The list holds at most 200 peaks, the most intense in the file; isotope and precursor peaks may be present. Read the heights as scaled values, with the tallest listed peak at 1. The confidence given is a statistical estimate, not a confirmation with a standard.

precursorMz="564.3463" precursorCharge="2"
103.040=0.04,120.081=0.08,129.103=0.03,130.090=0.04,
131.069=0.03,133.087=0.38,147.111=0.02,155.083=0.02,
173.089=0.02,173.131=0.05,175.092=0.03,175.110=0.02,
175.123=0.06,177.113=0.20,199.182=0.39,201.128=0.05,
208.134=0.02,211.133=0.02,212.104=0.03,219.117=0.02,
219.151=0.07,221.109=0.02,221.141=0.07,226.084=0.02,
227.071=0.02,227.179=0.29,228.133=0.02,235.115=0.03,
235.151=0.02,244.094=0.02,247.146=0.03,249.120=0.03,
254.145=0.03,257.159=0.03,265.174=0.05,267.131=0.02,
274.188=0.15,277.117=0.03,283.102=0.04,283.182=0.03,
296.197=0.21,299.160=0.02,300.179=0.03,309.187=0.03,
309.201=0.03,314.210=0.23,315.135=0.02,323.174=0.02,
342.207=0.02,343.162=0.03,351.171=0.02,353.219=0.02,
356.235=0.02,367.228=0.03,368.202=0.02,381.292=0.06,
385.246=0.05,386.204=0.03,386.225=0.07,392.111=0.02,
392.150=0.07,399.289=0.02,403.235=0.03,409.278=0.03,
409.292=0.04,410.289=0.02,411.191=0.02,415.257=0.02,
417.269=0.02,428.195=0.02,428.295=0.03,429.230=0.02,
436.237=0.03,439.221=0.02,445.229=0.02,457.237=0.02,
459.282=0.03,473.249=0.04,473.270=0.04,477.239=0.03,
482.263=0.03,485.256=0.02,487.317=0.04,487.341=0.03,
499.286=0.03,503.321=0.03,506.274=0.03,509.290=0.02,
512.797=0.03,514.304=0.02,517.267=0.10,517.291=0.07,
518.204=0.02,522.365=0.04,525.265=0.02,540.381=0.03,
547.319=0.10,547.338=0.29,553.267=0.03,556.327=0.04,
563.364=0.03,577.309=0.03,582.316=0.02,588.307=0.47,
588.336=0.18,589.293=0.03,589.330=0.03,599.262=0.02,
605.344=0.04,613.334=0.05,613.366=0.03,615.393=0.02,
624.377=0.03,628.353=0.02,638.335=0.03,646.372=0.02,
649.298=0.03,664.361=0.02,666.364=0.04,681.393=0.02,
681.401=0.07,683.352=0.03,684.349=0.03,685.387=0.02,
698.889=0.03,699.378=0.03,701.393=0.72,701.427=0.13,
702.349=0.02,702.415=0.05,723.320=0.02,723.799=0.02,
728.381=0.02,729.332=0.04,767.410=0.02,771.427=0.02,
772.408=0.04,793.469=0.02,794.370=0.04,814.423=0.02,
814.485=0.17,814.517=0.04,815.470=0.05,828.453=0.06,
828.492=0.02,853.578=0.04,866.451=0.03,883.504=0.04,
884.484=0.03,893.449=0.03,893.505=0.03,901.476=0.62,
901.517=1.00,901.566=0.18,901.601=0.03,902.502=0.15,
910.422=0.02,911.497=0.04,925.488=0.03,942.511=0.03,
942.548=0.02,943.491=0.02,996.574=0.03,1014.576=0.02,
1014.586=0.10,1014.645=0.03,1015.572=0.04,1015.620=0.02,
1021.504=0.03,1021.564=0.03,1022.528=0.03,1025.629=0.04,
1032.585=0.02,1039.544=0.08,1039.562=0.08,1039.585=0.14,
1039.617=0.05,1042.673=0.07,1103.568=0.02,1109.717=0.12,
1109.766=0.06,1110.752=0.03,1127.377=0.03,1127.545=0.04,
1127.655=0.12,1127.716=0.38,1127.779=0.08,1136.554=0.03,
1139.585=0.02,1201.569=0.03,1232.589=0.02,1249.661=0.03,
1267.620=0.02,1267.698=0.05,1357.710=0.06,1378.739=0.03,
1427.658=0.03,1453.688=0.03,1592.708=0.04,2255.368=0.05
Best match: LLSILANEVR
Confidence: fairly high
Theoretical neutral mass: 1126.6710 Da
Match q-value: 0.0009
Protein's organism: Penaeus vannamei
Observed mass: 1126.678 Da
Order not fixed by the main ion series: none
Annotated peaks: y1 (175.123) | a2 (199.182) | b2 (227.179) | y2-NH3 (257.159) | y2 (274.188) | b3-H2O (296.197) | b3 (314.210) | internal NEV (343.162) | internal SILA (385.246) | y3-NH3 (386.204) | y3 (403.235) | b4-H2O (409.278) | y9-NH3 2+ (499.286) | y4 (517.267) | b5-H2O (522.365) | b5 (540.381) | y5 (588.307) | y6 (701.393) | y7 (814.485) | y8-H2O (883.504) | y8-NH3 (884.484) | y8 (901.517) | y9-H2O (996.574) | y9 (1014.586)

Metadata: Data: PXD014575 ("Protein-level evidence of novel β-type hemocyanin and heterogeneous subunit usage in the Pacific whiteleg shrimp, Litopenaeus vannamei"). Source species: Penaeus vannamei. The protein sample was treated with trypsin for digestion. Recorded on TripleTOF 5600.